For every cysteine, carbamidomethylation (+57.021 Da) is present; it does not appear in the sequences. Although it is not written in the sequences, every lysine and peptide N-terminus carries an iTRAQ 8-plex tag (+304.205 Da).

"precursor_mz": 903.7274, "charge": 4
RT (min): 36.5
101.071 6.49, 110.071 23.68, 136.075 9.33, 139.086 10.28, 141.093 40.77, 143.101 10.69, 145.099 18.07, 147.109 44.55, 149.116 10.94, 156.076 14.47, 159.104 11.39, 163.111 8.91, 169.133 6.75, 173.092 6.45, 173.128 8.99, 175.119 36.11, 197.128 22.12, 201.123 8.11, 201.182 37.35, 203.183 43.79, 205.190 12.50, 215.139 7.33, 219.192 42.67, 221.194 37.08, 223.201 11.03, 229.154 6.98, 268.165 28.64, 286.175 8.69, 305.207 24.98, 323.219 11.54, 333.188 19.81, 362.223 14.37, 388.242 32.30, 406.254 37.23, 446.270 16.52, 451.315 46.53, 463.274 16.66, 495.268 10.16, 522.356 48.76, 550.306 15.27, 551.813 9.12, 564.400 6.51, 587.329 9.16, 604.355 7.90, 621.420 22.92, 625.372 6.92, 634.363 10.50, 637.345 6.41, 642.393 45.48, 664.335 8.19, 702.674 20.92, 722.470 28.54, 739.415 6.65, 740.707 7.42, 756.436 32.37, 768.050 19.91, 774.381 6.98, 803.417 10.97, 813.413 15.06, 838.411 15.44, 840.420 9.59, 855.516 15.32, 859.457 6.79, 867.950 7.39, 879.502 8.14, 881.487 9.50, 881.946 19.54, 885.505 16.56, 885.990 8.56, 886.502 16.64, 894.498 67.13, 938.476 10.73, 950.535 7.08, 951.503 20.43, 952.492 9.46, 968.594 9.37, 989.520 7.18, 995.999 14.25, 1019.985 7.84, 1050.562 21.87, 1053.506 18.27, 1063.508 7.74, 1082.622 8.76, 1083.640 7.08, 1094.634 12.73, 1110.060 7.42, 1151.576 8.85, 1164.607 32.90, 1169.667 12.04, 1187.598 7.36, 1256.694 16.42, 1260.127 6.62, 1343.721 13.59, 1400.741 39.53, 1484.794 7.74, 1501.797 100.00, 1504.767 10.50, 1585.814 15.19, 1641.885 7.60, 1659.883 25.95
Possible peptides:
- RQAEAELAEAHDHIN[Deamidated]DITAQNGSLTVAK: 0.98
Mods: deamidation on N15
Calculated monoisotopic mass: 3610.8801 Da
Matched intensity: 25%
Bonds covered: 14 of 27
Measured neutral mass: 3610.880 Da
Fragment annotation:
ion	m/z
imm. Q	101.07
imm. H	110.07
int ITA-18	268.17
int ITA	286.18
y1	451.32
b6(2+)	495.27
y2	522.36
b7(2+)	551.81
b8(2+)	587.33
y3	621.42
b3-18	642.39
b15(3+)	664.34
b16(3+)	702.67
y4	722.47
b12(2+)	813.41
b20(3+)	840.42
b13(2+)	881.95
b14(2+)	938.48
b6	989.52
b15(2+)	996.00
b16(2+)	1053.51
b17(2+)	1110.06
b18-18(2+)	1151.58
b19-17(2+)	1187.60
b20(2+)	1260.13

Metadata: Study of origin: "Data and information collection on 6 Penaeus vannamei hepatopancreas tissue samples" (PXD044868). Taxonomy: Penaeus vannamei. Experimental condition: material: hepatopancreas; treatment: white spot syndrome virus infection; time: 12 h post infection. The digesting enzyme was trypsin. The peptides were measured on Q Exactive HF.